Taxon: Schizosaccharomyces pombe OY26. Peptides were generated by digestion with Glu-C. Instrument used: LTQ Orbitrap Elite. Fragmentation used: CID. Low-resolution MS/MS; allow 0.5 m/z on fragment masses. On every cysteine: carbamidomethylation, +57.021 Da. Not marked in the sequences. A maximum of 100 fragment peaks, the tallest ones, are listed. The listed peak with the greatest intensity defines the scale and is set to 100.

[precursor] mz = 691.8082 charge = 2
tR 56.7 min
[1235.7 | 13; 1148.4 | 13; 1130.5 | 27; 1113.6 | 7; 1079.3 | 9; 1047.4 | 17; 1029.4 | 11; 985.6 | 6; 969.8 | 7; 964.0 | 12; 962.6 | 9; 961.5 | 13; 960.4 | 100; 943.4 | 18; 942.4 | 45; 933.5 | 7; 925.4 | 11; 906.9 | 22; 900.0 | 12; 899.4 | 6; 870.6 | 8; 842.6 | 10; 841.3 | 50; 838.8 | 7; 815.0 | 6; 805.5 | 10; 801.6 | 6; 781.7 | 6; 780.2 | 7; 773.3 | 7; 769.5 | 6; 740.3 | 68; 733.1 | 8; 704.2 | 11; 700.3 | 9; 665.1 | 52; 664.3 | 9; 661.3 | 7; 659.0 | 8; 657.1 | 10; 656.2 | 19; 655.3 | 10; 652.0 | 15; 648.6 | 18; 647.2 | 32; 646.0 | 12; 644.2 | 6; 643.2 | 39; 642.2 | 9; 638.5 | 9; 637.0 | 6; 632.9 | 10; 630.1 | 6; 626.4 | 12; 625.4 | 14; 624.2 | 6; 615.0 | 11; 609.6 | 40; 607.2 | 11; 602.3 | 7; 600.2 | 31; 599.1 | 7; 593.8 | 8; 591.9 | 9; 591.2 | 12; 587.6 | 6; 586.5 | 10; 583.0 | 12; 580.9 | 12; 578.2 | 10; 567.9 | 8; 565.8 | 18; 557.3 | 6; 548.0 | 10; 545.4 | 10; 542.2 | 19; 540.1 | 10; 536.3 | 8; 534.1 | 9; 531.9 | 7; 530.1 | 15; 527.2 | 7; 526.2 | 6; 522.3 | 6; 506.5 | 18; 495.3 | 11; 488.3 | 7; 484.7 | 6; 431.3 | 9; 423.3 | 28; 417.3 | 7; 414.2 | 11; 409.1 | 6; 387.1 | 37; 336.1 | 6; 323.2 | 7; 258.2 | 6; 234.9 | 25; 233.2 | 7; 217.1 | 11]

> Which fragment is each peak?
{"y2 +SE": 234.9, "y3 +T": 336.1, "y4 +S": 423.3, "y7 +GPY": 740.3, "y8 +T": 841.3, "b4": 414.2, "b5 +Q": 542.2, "b6 +T": 643.2, "b7 +G": 700.3, "b9 +PY": 960.4, "b10 +S": 1047.4, "b11 +T": 1148.4, "b8-NH3": 780.2, "b9-H2O": 942.4, "b10-H2O": 1029.4, "b11-H2O": 1130.5, "a3": 258.2, "b6 M+1": 644.2, "b9 M+1": 961.5}

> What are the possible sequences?
VADQQTGPYSTSE (confident, 99%)